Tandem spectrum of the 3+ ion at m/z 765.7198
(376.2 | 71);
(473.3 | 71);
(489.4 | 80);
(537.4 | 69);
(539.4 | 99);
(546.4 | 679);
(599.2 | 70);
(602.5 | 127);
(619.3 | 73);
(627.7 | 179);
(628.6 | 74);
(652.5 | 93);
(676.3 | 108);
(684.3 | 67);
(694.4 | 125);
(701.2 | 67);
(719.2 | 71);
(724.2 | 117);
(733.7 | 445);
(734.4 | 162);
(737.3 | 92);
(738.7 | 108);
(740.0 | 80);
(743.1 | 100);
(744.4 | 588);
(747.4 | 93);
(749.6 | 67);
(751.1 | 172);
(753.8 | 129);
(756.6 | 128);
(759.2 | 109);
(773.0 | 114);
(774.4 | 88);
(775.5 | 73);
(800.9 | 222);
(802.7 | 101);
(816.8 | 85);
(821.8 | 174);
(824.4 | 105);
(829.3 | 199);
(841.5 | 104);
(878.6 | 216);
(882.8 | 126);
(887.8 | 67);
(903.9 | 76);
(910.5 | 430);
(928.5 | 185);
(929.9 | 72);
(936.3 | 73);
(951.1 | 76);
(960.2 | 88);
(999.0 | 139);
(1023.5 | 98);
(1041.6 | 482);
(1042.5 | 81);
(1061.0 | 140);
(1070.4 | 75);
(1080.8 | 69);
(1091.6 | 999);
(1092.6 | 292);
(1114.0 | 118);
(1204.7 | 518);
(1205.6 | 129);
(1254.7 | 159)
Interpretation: [TMT6plex]-FSETFSLYPQFM[Oxidation]FHLR (99%)
Elemental formula: C107[13C]4H156N23[15N]O27S; Calculated mass: 2294.1397 Da; Mass error: -0.9 ppm; From protein: Protein transport protein Sec23A (SEC23A, Q15436); Species: Homo sapiens; Measured neutral mass: 2294.138 Da; Residues whose order the peaks leave open: S2-T4, P9-L15
Ion assignments:
(376.2 | 71) "?";
(473.3 | 71) "?";
(489.4 | 80) "?";
(537.4 | 69) "y8-H2O 2+";
(539.4 | 99) "?";
(546.4 | 679) "y8 2+";
(599.2 | 70) "?";
(602.5 | 127) "?";
(619.3 | 73) "?";
(627.7 | 179) "?";
(628.6 | 74) "?";
(652.5 | 93) "?";
(676.3 | 108) "?";
(684.3 | 67) "y10 2+";
(694.4 | 125) "b4";
(701.2 | 67) "?";
(719.2 | 71) "?";
(724.2 | 117) "?";
(733.7 | 445) "?";
(734.4 | 162) "?";
(737.3 | 92) "?";
(738.7 | 108) "?";
(740.0 | 80) "?";
(743.1 | 100) "?";
(744.4 | 588) "?";
(747.4 | 93) "?";
(749.6 | 67) "?";
(751.1 | 172) "?";
(753.8 | 129) "?";
(756.6 | 128) "?";
(759.2 | 109) "?";
(773.0 | 114) "?";
(774.4 | 88) "?";
(775.5 | 73) "?";
(800.9 | 222) "?";
(802.7 | 101) "?";
(816.8 | 85) "?";
(821.8 | 174) "?";
(824.4 | 105) "?";
(829.3 | 199) "?";
(841.5 | 104) "b5";
(878.6 | 216) "?";
(882.8 | 126) "?";
(887.8 | 67) "?";
(903.9 | 76) "?";
(910.5 | 430) "b6-H2O";
(928.5 | 185) "b6";
(929.9 | 72) "?";
(936.3 | 73) "?";
(951.1 | 76) "y15-H2O 2+";
(960.2 | 88) "y15 2+";
(999.0 | 139) "?";
(1023.5 | 98) "b7-H2O";
(1041.6 | 482) "b7";
(1042.5 | 81) "b7 M+1";
(1061.0 | 140) "b15 2+";
(1070.4 | 75) "?";
(1080.8 | 69) "?";
(1091.6 | 999) "y8";
(1092.6 | 292) "y8 M+1";
(1114.0 | 118) "?";
(1204.7 | 518) "b8";
(1205.6 | 129) "b8 M+1";
(1254.7 | 159) "y9"

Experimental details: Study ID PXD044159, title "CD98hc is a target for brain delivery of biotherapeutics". Organism: Homo sapiens. Cleavage enzyme: trypsin. Mass spectrometer Orbitrap Fusion, fragmentation CID. Fragments were measured at unit resolution, so match them within 0.5 m/z.